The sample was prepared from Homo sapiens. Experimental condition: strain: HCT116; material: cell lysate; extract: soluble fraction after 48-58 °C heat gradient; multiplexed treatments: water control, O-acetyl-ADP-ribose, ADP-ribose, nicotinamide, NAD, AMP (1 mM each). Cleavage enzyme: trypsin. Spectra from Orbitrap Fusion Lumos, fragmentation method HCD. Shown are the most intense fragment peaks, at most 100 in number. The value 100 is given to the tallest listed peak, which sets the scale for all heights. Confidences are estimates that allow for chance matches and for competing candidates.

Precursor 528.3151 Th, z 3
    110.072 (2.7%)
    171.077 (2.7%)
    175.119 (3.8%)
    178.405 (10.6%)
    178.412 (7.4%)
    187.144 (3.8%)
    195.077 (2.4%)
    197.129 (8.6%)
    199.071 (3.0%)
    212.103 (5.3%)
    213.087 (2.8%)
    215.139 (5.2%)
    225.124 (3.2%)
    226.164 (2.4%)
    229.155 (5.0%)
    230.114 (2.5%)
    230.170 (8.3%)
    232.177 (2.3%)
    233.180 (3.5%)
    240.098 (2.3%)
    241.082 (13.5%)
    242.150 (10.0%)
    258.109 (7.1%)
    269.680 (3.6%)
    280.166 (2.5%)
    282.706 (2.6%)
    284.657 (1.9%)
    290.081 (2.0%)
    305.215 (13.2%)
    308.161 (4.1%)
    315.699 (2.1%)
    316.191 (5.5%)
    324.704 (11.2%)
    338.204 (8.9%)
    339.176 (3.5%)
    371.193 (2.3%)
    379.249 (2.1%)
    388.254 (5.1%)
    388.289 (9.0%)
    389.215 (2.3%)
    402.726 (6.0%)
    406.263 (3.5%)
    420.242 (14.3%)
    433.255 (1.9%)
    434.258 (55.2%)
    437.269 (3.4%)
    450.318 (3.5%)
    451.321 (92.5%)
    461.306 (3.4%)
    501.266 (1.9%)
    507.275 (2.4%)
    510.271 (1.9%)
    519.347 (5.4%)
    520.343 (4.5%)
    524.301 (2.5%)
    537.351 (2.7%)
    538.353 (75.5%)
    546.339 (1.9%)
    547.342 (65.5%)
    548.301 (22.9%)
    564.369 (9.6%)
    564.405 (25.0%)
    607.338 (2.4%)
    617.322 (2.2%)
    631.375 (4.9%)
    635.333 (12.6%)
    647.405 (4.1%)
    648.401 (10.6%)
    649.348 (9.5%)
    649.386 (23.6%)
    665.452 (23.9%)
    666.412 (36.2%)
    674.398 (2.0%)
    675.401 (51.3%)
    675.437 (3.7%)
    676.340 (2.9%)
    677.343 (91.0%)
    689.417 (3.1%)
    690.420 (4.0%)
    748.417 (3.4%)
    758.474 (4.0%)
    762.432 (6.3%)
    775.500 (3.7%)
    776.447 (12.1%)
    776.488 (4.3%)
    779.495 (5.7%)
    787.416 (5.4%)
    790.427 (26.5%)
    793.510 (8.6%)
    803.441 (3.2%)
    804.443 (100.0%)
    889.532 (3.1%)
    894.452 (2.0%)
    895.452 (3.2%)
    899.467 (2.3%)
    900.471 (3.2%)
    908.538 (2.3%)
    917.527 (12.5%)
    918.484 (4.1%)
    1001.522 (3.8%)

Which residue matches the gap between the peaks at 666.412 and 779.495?
Difference 113.083, in line with leucine or isoleucine (L/I) (residue mass 113.084).

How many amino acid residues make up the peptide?
It has 8 residues.

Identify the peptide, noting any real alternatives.
(+304.21)-EIQELQSK(+304.21)
Estimated confidence: 99%
Next best: none found

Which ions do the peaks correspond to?
451.321 y1, 226.164 y1(2+), 538.353 y2, 269.680 y2(2+), 666.412 y3, 779.495 y4, 908.538 y5, 434.258 b1, 547.342 b2, 675.401 b3, 804.443 b4, 917.527 b5, 520.343 y2-H2O, 648.401 y3-H2O, 649.386 y3-NH3, 324.704 y3-H2O(2+), 787.416 b4-NH3, 406.263 a1, 519.347 a2, 647.405 a3, 776.447 a4, 889.532 a5, 230.114 int. QE-CO, 240.098 int. QE-H2O, 242.150 int. IQ, 258.109 int. QE, 371.193 int. IQE, 305.215 tag ion

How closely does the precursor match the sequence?
+0.7 ppm, based on a calculated m/z of 528.3147.